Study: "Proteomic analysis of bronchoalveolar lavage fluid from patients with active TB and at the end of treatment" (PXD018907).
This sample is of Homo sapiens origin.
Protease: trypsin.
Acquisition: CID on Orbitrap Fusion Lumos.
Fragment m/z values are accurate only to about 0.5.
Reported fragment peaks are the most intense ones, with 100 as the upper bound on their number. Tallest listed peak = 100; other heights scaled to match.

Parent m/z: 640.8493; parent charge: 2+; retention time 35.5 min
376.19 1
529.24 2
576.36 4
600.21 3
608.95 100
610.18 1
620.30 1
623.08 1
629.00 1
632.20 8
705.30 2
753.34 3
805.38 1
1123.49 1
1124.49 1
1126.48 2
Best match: [TMT6plex]-M[Oxidation]VNDAEK[TMT6plex], low or [TMT6plex]-NMTEAEK[TMT6plex], very low
Measured neutral mass: 1279.684 Da
Ions assigned under the best match: y(3)+ = 576.36, b(4)+ = 705.30, y(1)+ = 376.19